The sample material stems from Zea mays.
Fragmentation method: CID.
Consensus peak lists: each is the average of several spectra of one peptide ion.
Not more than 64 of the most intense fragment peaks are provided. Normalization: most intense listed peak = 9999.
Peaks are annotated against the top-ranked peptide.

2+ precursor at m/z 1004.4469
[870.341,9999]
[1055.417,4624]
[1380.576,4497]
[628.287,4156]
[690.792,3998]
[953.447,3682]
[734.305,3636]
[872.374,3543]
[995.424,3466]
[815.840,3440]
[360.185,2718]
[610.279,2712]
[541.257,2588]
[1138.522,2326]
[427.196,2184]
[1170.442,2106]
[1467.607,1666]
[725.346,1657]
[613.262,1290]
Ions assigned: y3 at 427.196, y5 at 613.262, y7 at 870.341, y9 at 1055.417, y10 at 1170.442, y12 at 1380.576, y12^2 at 690.792, y13 at 1467.607, y13^2 at 734.305, y14^2 at 815.840, y15^2 at 872.374, b4 at 541.257, b5 at 628.287, b6 at 725.346, b8 at 953.447, b10 at 1138.522, b3-18 at 360.185, b5-18 at 610.279, parent-18^2 at 995.424
Potential peptides:
#1 YTIYSPLDGQPC[Carbamidomethyl]ADHDR (99%)
Mods: carbamidomethylation on C12; Molecular formula: C86H126N24O30S; Calculated mass: 2006.8792 Da